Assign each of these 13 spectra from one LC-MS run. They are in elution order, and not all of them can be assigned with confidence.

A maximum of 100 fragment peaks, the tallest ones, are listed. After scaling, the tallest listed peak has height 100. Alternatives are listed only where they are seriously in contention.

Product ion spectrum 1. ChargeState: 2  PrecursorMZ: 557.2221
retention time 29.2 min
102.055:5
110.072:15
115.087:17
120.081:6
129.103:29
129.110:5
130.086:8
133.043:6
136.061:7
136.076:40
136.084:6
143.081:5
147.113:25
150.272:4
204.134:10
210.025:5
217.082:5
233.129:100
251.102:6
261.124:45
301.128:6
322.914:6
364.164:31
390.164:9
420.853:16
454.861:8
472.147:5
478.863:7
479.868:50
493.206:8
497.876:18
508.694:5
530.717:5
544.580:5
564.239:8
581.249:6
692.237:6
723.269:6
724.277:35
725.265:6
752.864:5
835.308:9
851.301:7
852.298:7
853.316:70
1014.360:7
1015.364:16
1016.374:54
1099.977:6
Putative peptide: PYEC(cam)AEC(cam)GK
Reliability: likely
Lower-ranked matches: PYQ(deam)C(cam)AEC(cam)GK [unlikely]
Different peptides fit this precursor.
Interpreted peaks, assuming the first: y1+ +K 147.113, y2+ +G 204.134, y3+ +C(cam) 364.164, y4+ +E 493.206, y5+ +A 564.239, y6+ +C(cam) 724.277, y7+ +E 853.316, y8+ +Y 1016.374, y8++ 508.694, b2+ +PY 261.124, b3+ +E 390.164, y1-H2O+ 129.103, y1-NH3+ 130.086, y7-H2O+ 835.308, a2+ 233.129, imm E 102.055, imm C(cam) 133.043, imm Y 136.076

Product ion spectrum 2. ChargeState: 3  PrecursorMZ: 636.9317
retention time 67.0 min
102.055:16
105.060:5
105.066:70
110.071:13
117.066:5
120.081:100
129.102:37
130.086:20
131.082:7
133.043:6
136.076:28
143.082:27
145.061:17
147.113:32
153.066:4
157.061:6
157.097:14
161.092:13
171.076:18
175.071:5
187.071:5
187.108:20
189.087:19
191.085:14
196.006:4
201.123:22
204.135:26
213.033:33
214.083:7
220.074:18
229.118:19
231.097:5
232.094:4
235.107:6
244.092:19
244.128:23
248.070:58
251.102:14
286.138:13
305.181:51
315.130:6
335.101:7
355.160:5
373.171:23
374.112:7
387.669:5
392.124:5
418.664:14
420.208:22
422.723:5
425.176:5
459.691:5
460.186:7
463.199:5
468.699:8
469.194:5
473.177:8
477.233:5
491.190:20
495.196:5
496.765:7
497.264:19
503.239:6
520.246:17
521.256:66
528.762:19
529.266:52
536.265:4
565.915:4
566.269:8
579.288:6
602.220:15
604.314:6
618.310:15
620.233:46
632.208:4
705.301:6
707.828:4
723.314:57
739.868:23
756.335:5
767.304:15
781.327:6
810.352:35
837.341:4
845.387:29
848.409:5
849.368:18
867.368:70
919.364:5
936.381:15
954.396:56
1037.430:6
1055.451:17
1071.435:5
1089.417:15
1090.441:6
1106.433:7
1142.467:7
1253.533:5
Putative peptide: SC(cam)SGVEFSTSGSSN(deam)TDTGK
Reliability: confident
Modifications: carbamidomethylation on C2 and deamidation on N14
Explained intensity: 66%
Protein match: Non-selective voltage-gated ion channel VDAC2 (VDAC2, P45880)
Interpreted peaks: y1+ +K 147.113, y2+ +G 204.135, y3+ +T 305.181, y4+ +D 420.208, y5+ +T 521.256, y7+ +SN(deam) 723.314, y8+ +S 810.352, y9+ +G 867.368, y10+ +S 954.396, y11+ +T 1055.451, y12+ +S 1142.467, b2+ +SC(cam) 248.070, b3+ +S 335.101, b4+ +G 392.124, b5+ +V 491.190, b6+ +E 620.233, b7+ +F 767.304, y1-H2O+ 129.102, y1-NH3+ 130.086, y2-NH3+ 187.108, y5-H2O+ 503.239, y7-H2O+ 705.301, y9-H2O+ 849.368, y9-H2O++ 425.176, y10-H2O+ 936.381, y10-H2O++ 468.699, y10-NH3++ 469.194, y11-H2O+ 1037.430, b4-H2O+ 374.112, b5-H2O+ 473.177, b6-H2O+ 602.220, a2+ 220.074, a5+ 463.199, int(SG-CO) 117.066, int(SG) 145.061, int(SS-H2O) 157.061, int(GV) 157.097, int(ST-CO) 161.092, int(ST-H2O) 171.076, int(SS) 175.071, int(ST) 189.087, int(VE-CO) 201.123, int(SGS-H2O) 214.083, int(VE) 229.118, int(SGS) 232.094, int(FS) 235.107, int(SGV) 244.128, int(GVE) 286.138, int(SGVE) 373.171, imm E 102.055, imm F 120.081, imm C(cam) 133.043

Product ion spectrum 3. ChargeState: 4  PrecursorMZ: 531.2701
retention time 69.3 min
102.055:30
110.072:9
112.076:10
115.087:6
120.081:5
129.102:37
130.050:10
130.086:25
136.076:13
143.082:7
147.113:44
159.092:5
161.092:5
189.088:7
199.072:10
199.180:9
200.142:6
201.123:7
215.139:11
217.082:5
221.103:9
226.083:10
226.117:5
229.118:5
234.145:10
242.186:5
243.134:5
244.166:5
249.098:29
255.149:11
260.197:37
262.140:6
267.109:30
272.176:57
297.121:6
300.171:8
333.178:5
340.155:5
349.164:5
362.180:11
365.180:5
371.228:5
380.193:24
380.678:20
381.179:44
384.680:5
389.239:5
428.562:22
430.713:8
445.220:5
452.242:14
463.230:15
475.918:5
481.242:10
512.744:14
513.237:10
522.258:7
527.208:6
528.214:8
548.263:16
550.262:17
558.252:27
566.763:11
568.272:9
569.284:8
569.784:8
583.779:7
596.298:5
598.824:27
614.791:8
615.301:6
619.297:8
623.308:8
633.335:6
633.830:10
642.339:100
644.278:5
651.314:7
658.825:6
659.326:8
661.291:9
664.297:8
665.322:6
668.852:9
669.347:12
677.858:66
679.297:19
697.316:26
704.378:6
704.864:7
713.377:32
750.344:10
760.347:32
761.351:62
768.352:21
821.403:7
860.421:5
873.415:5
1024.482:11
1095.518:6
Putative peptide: EHLTSEAASGNHRLTEELK
Reliability: confident
Modifications: none
Explained intensity: 55%
Protein match: Uveal autoantigen with coiled-coil domains and ankyrin repeats (UACA, Q9BZF9)
Interpreted peaks: y1+ +K 147.113, y2+ +L 260.197, y3+ +E 389.239, y10++ 598.824, y11++ +S 642.339, y11+++ 428.562, y12++ +A 677.858, y12+++ 452.242, y13++ +A 713.377, y13+++ 475.918, b2+ +EH 267.109, b3+ +L 380.193, b4+ +T 481.242, b5+ +S 568.272, b6+ +E 697.316, b6++ 349.164, b7+ +A 768.352, b7++ 384.680, b18+++ 659.326, y1-H2O+ 129.102, y1-NH3+ 130.086, y2-H2O+ 242.186, y3-H2O+ 371.228, y11-H2O++ 633.335, y11-NH3++ 633.830, y12-H2O++ 668.852, y12-NH3++ 669.347, y13-NH3++ 704.864, b2-H2O+ 249.098, b3-H2O+ 362.180, b4-H2O+ 463.230, b5-H2O+ 550.262, b6-H2O++ 340.155, b7-H2O+ 750.344, a1+ 102.055, int(AA-CO) 115.087, int(AA) 143.082, int(TS-CO) 161.092, int(TS) 189.088, int(SE-H2O) 199.072, int(LT) 215.139, int(SE) 217.082, int(EL) 243.134, imm H 110.072

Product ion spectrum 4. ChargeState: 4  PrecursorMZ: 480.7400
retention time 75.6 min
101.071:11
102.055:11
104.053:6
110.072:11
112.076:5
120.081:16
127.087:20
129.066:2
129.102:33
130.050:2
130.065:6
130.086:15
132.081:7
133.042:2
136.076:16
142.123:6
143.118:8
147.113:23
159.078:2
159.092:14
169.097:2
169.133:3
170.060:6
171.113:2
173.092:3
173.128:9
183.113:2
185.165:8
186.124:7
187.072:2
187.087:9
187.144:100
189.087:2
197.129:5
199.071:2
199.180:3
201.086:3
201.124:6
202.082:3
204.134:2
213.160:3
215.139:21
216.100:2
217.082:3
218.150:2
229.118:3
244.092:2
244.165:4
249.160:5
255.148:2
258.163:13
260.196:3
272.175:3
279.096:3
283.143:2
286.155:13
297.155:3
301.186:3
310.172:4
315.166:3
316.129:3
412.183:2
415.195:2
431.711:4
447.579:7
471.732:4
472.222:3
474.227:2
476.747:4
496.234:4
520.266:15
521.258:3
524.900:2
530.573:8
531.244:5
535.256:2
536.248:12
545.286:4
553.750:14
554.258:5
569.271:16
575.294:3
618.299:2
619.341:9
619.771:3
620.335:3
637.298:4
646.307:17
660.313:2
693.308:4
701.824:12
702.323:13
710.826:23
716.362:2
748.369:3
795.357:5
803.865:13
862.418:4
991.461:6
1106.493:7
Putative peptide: TIVWEGKN(deam)ENEVGRC(cam)K
Reliability: confident
Modifications: deamidation on N8 and carbamidomethylation on C15
Explained intensity: 64%
Protein match: GDP-mannose 4,6 dehydratase (GMDS, O60547)
Interpreted peaks: y1+ +K 147.113, y4+ +GRC(cam) 520.266, y5+ +V 619.341, y5++ 310.172, y6+ +E 748.369, y7+ +N 862.418, y7++ 431.711, y8+ +E 991.461, y8++ 496.234, y9+ +N(deam) 1106.493, y9++ 553.750, y11++ +GK 646.307, y12++ +E 710.826, y12+++ 474.227, y13++ +W 803.865, y13+++ 536.248, y14+++ +V 569.271, b2+ +TI 215.139, y1-H2O+ 129.102, y1-NH3+ 130.086, y11-H2O++ 637.298, y12-H2O++ 701.824, y12-NH3++ 702.323, y13-NH3++ 795.357, b2-H2O+ 197.129, a2+ 187.144, int(EG-CO) 159.078, int(IV-CO) 185.165, int(GK) 186.124, int(EG) 187.072, int(EV-CO) 201.124, int(IV) 213.160, int(EN-CO) 216.100, int(EV) 229.118, int(EN) 244.092, int(VW) 286.155, int(EGK-H2O) 297.155, int(EGK) 315.166, int(WE) 316.129, int(VWE) 415.195, int(VWEG) 472.222, imm E 102.055, imm C(cam) 133.042, imm W 159.092

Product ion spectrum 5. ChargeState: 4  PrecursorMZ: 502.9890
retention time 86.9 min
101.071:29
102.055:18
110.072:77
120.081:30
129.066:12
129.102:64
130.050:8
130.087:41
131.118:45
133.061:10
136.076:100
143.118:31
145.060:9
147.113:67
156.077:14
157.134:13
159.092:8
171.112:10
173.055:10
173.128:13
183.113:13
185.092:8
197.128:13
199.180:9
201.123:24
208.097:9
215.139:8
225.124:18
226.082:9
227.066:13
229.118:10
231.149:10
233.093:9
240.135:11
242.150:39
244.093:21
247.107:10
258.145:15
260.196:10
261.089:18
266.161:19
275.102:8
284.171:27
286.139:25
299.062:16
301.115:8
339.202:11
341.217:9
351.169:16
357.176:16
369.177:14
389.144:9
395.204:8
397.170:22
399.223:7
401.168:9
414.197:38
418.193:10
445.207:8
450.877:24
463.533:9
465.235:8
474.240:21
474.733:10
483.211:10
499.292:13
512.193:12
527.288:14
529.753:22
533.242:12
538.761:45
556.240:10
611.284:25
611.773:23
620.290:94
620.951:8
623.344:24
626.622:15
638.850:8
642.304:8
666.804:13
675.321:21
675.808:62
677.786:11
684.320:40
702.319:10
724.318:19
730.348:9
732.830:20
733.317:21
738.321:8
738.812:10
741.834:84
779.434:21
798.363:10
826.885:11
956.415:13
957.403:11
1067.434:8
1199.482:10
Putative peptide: LQDGLDQYERYSEQHK
Reliability: confident
Modifications: none
Explained intensity: 63%
Protein match: Armadillo-like helical domain-containing protein 3 (ARMH3, Q5T2E6)
Interpreted peaks: y1+ +K 147.113, y2+ +H 284.171, y7++ 474.240, y8++ +E 538.761, y9++ +Y 620.290, y10++ +Q 684.320, y11++ +D 741.834, y13++ +GL 826.885, b2+ +LQ 242.150, b3+ +D 357.176, b4+ +G 414.197, b5+ +L 527.288, b6+ +D 642.304, y1-H2O+ 129.102, y1-NH3+ 130.087, y2-H2O+ 266.161, y3-NH3+ 395.204, y5-NH3+ 611.284, y7-H2O++ 465.235, y8-H2O++ 529.753, y9-NH3++ 611.773, y10-H2O++ 675.321, y10-NH3++ 675.808, y11-H2O++ 732.830, y11-NH3++ 733.317, b2-NH3+ 225.124, b4-NH3+ 397.170, int(GL-CO) 143.118, int(DG-CO) 145.060, int(GL) 171.112, int(DG) 173.055, int(LD-CO) 201.123, int(LD) 229.118, int(QD) 244.093, int(DGL) 286.139, int(QDG) 301.115, int(DGLD) 401.168, imm Q 101.071, imm E 102.055, imm H 110.072, imm Y 136.076

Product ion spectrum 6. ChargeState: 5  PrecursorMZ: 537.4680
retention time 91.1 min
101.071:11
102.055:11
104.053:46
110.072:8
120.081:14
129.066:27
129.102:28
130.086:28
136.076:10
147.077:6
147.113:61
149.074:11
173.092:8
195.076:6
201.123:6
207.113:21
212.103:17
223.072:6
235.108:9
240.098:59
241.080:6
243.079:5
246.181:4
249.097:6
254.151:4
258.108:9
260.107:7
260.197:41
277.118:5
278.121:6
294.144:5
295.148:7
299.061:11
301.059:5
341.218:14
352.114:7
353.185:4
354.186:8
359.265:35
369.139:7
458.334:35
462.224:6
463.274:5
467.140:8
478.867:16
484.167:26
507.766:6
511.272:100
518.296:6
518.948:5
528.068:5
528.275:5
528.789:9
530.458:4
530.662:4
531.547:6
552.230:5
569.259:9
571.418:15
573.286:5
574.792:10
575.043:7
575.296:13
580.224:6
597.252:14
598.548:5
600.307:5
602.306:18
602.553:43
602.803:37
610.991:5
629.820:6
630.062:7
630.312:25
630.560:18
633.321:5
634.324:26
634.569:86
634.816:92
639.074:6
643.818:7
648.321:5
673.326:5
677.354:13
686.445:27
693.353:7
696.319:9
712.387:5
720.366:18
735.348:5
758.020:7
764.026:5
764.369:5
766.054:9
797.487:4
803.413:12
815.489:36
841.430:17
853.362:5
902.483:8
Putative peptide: MQQHEQALADC(cam)RRALELDGQSVK
Reliability: confident
Modifications: carbamidomethylation on C11
Explained intensity: 24%
Protein match: E3 ubiquitin-protein ligase CHIP (STUB1, Q9UNE7)
Interpreted peaks: y1+ +K 147.113, y2+ +V 246.181, y5+ +GQS 518.296, y6+ +D 633.321, y13+++ 511.272, y16+++ +LAD 610.991, y18+++ +QA 677.354, y19+++ +E 720.366, y20+++ +H 766.054, b2+ +MQ 260.107, b7+ 853.362, y1-H2O+ 129.102, y1-NH3+ 130.086, b2-NH3+ 243.079, imm Q 101.071, imm E 102.055, imm M 104.053, imm H 110.072

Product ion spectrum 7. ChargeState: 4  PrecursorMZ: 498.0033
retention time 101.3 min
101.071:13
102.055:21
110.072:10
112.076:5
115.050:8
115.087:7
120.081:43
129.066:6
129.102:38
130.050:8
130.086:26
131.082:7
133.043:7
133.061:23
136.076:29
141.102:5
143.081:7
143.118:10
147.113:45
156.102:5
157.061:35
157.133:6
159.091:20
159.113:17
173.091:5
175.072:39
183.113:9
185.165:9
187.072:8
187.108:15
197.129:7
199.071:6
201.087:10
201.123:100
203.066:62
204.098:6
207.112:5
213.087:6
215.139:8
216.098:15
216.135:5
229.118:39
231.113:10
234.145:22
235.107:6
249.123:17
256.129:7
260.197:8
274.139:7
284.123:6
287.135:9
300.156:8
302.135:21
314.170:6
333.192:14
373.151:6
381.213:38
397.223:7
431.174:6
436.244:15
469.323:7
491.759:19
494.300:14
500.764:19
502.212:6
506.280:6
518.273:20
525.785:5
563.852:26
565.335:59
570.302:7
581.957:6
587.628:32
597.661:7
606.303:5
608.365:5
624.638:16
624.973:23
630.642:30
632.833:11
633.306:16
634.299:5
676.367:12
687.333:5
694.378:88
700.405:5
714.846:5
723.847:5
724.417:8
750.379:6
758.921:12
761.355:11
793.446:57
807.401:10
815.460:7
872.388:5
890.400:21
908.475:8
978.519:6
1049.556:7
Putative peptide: VEFNIRKPN(deam)EGADGQWK
Reliability: likely
Lower-ranked matches: VEFN(deam)IRKPNEGADGQWK [unlikely]
Too few site-determining ions to place the modification firmly.
Protein match: SERPINE1 mRNA-binding protein 1 (SERBP1, Q8NC51)
Interpreted peaks, assuming the first: y1+ +K 147.113, y2+ +W 333.192, y4+ +GQ 518.273, y7+ +GAD 761.355, y8+ +E 890.400, y13++ 750.379, y14++ +N 807.401, y15+++ +F 587.628, y16+++ +E 630.642, b2+ +VE 229.118, y1-H2O+ 129.102, y1-NH3+ 130.086, y8-H2O+ 872.388, b10-NH3++ 606.303, a2+ 201.123, imm Q 101.071, imm E 102.055, imm F 120.081, imm W 159.091

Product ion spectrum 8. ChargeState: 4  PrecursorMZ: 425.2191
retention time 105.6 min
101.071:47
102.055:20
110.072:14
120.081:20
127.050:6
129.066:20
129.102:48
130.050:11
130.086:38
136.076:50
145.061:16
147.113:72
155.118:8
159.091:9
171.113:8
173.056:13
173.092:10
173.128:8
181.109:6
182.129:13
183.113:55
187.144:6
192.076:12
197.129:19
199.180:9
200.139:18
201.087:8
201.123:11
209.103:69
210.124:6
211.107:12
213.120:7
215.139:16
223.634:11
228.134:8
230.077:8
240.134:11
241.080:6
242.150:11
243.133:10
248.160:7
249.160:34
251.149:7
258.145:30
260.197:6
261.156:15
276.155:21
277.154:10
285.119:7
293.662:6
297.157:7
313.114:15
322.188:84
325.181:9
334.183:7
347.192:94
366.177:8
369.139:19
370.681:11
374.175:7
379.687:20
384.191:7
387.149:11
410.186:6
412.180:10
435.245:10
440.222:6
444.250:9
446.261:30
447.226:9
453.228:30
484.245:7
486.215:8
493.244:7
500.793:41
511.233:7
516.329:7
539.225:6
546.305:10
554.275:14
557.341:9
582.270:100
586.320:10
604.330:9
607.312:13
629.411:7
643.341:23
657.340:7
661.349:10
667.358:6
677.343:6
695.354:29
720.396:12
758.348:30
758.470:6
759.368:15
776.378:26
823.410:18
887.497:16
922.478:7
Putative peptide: AHLMEIQVN(deam)GGTVAEK
Reliability: confident
Modifications: deamidation on N9
Explained intensity: 63%
Protein match: Large ribosomal subunit protein uL3 (RPL3, P39023)
Interpreted peaks: y1+ +K 147.113, y2+ +E 276.155, y3+ +A 347.192, y4+ +V 446.261, y4++ 223.634, y6+ +GT 604.330, y7+ +G 661.349, y8+ +N(deam) 776.378, b2+ +AH 209.103, b3+ +L 322.188, b4+ +M 453.228, b5+ +E 582.270, b6+ +I 695.354, b7+ +Q 823.410, b8+ +V 922.478, y1-H2O+ 129.102, y1-NH3+ 130.086, y2-H2O+ 258.145, y6-H2O+ 586.320, y6-H2O++ 293.662, y7-H2O+ 643.341, y8-H2O++ 379.687, b6-H2O+ 677.343, a2+ 181.109, a5+ 554.275, a6+ 667.358, int(N(deam)G-CO) 145.061, int(VA) 171.113, int(N(deam)G) 173.056, int(AE-CO) 173.092, int(TV-CO) 173.128, int(TV-H2O) 183.113, int(QV-CO) 200.139, int(AE) 201.087, int(TV) 201.123, int(EI-CO) 215.139, int(QV) 228.134, int(N(deam)GG) 230.077, int(IQ) 242.150, int(EI) 243.133, int(HL) 251.149, int(LME) 374.175, int(HLME) 511.233, imm Q 101.071, imm E 102.055, imm H 110.072

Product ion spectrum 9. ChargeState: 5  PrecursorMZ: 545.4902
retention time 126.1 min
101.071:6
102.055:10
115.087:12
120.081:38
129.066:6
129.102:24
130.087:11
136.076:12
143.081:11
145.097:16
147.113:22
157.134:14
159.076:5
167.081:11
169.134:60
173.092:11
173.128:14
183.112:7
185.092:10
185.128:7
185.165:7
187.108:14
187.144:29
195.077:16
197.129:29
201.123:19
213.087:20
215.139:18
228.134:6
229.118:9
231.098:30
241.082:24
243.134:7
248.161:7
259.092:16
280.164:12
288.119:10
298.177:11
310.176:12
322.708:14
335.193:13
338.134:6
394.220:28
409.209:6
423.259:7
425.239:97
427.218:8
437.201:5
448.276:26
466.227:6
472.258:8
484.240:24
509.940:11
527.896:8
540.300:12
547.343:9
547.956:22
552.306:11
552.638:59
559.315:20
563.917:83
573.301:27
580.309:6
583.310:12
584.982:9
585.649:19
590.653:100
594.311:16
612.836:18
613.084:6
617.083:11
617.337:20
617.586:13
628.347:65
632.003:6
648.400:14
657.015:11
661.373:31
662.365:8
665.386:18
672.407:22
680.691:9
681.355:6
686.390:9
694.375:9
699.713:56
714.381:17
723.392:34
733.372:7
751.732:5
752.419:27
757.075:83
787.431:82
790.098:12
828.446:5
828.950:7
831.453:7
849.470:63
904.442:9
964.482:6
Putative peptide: EEPVTADVINPMALRQREELREK
Reliability: probable
Modifications: none
Explained intensity: 34%
Protein match: U4/U6.U5 tri-snRNP-associated protein 1 (SART1, O43290)
Interpreted peaks: y1+ +K 147.113, y13+++ 552.638, y14+++ +N 590.653, y15+++ +I 628.347, y16+++ +V 661.373, y17+++ +D 699.713, y18+++ +A 723.392, y19+++ +T 757.075, y20+++ +V 790.098, b2+ +EE 259.092, y1-H2O+ 129.102, y1-NH3+ 130.087, b2-H2O+ 241.082, b3-H2O+ 338.134, b4-H2O+ 437.201, a1+ 102.055, a2+ 231.098, int(PVT-H2O) 280.164, int(TAD) 288.119, int(PVT) 298.177, int(EPVT) 427.218, int(PVTAD) 484.240, int(PVTADV) 583.310, imm Q 101.071

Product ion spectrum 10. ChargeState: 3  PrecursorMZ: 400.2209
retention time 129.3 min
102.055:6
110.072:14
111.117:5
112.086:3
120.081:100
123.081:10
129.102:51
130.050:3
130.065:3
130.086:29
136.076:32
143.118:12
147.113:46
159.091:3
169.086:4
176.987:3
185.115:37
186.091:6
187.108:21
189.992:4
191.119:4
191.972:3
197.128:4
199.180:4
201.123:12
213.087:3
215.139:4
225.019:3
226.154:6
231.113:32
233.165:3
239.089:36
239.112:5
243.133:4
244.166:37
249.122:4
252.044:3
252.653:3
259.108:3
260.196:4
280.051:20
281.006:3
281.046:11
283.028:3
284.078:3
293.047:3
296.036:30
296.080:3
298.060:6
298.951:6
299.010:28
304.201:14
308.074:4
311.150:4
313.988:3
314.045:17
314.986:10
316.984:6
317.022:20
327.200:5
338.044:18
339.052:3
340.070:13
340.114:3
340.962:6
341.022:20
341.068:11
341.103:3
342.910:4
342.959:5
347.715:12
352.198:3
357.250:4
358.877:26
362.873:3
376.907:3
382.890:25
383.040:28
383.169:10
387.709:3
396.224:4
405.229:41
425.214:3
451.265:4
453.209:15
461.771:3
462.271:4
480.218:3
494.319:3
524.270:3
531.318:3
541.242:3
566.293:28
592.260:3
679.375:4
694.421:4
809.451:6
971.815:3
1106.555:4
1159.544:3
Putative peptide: EFLN(deam)SHLLPK
Reliability: confident
Modifications: deamidation on N4
Explained intensity: 36%
Protein match: Arylamine N-acetyltransferase 2 (NAT2, P11245)
Interpreted peaks: y1+ +K 147.113, y2+ +P 244.166, y3+ +L 357.250, y5++ +HL 304.201, y6+ +S 694.421, y6++ 347.715, y7+ +N(deam) 809.451, y7++ 405.229, y8++ +L 461.771, b5+ 592.260, y1-H2O+ 129.102, y1-NH3+ 130.086, y2-H2O+ 226.154, y7-H2O++ 396.224, b2-H2O+ 259.108, a1+ 102.055, a2+ 249.122, int(SHLL) 451.265, int(LN(deam)SH) 453.209, imm H 110.072, imm F 120.081

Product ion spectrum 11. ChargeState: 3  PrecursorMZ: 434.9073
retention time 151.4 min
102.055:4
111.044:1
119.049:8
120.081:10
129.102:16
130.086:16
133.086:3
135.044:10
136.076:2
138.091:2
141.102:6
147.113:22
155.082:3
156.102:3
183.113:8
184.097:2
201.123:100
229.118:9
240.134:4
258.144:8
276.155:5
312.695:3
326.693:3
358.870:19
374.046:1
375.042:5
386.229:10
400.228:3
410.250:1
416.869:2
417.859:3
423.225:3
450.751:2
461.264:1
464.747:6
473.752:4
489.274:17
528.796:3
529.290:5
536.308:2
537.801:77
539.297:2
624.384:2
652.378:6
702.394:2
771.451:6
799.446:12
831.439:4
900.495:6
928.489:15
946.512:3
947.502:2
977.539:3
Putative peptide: DLPGVRELFEK
Reliability: confident
Modifications: none
Explained intensity: 70%
Protein match: Pre-mRNA-splicing factor ISY1 homolog (ISY1, Q9ULR0)
Interpreted peaks: y1+ +K 147.113, y2+ +E 276.155, y3+ +F 423.225, y4+ +L 536.308, y8+ 977.539, y8++ 489.274, y9++ +P 537.801, y9+++ 358.870, b2+ +DL 229.118, y1-H2O+ 129.102, y1-NH3+ 130.086, y2-H2O+ 258.144, y9-H2O++ 528.796, y9-NH3++ 529.290, a2+ 201.123, int(PG) 155.082, int(PGVR) 410.250, int(PGVRE) 539.297, int(PGVREL) 652.378, imm E 102.055, imm F 120.081

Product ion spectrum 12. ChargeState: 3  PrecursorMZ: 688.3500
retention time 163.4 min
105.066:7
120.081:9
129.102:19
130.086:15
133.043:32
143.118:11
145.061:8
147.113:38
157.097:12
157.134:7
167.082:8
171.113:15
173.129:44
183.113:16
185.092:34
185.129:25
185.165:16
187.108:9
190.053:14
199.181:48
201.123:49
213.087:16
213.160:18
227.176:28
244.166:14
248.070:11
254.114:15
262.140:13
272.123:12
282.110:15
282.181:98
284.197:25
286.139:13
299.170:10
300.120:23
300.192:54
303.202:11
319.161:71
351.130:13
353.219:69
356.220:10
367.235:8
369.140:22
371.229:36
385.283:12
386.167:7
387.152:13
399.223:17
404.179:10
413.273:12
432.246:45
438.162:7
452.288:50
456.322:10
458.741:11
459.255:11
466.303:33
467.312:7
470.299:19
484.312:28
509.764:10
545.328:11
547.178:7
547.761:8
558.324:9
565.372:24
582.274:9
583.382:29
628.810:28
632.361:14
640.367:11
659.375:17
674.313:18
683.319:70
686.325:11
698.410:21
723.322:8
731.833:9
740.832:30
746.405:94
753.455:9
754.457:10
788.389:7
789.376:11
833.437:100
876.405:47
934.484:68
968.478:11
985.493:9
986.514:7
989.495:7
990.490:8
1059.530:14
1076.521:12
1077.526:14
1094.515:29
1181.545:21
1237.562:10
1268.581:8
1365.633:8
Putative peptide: LSVLAVDPSSC(cam)TSGGSLLGDK
Reliability: confident
Modifications: carbamidomethylation on C11
Explained intensity: 73%
Protein match: Methylmalonic aciduria type A protein, mitochondrial (MMAA, Q8IVH4)
Interpreted peaks: y1+ +K 147.113, y2+ +D 262.140, y3+ +G 319.161, y4+ +L 432.246, y5+ +L 545.328, y6+ +S 632.361, y8+ +GG 746.405, y9+ +S 833.437, y10+ +T 934.484, y11+ +C(cam) 1094.515, y11++ 547.761, y12+ +S 1181.545, y13+ +S 1268.581, y14+ +P 1365.633, y14++ 683.319, y15++ +D 740.832, b2+ +LS 201.123, b3+ +V 300.192, b4+ +L 413.273, b5+ +A 484.312, b6+ +V 583.382, b7+ +D 698.410, y1-H2O+ 129.102, y1-NH3+ 130.086, y10-H2O++ 458.741, y12-H2O++ 582.274, y14-H2O++ 674.313, y15-H2O++ 731.833, b2-H2O+ 183.113, b3-H2O+ 282.181, b5-H2O+ 466.303, b6-H2O+ 565.372, a2+ 173.129, a4+ 385.283, int(AV-CO) 143.118, int(SG) 145.061, int(PS-CO) 157.097, int(LA-CO) 157.134, int(PS-H2O) 167.082, int(AV) 171.113, int(PS) 185.092, int(LA) 185.129, int(VL-CO) 185.165, int(SV) 187.108, int(LL-CO) 199.181, int(DP) 213.087, int(VL) 213.160, int(LL) 227.176, int(SC(cam)) 248.070, int(PSS-H2O) 254.114, int(PSS) 272.123, int(DPS-H2O) 282.110, int(VLA) 284.197, int(AVD) 286.139, int(DPS) 300.120, int(SVLA) 371.229, int(DPSS) 387.152, int(LAVD) 399.223, imm C(cam) 133.043

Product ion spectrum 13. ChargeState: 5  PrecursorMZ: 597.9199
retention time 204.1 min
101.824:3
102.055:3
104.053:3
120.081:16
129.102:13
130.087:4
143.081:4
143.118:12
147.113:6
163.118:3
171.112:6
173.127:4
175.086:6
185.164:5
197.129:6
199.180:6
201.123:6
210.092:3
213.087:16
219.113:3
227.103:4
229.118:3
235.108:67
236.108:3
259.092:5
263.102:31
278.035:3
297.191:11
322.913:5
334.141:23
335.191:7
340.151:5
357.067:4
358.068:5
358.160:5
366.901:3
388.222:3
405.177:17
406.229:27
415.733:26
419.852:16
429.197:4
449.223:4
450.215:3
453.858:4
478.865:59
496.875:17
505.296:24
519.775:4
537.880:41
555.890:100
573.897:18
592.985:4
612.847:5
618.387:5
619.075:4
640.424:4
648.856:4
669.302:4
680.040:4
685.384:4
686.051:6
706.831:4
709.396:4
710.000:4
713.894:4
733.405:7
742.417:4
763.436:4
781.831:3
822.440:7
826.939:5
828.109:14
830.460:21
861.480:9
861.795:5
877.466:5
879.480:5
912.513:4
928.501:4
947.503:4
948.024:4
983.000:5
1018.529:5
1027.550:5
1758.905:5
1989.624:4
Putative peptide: DFAAVEEVAPAKPPRHLTPEPDIVASTK
Reliability: probable
Modifications: none
Explained intensity: 41%
Protein match: WD repeat-containing protein 44 (WDR44, Q5JSH3)
Interpreted peaks: y1+ +K 147.113, y3+ +ST 335.191, y4+ +A 406.229, y5+ +V 505.296, y6+ +I 618.387, y7+ +D 733.405, y8+ +P 830.460, y8++ 415.733, y16++ 879.480, y19+++ +PAK 685.384, y23+++ 828.109, b2+ +DF 263.102, b3+ +A 334.141, b4+ +A 405.177, y1-H2O+ 129.102, y1-NH3+ 130.087, y4-H2O+ 388.222, y10-H2O++ 519.775, y15-NH3++ 822.440, a2+ 235.108, int(PAK) 297.191, int(VEE-H2O) 340.151, int(VEE) 358.160, int(AVEE) 429.197, imm E 102.055, imm F 120.081

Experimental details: The origin of the sample is Homo sapiens. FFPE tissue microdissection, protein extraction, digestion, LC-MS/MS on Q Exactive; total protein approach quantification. Conditions of this sample: material: colorectal tissue, microdissected cells (FFPE); clinical group: adenoma. Enzyme used for proteolysis: trypsin. MS2 fragmentation method: HCD.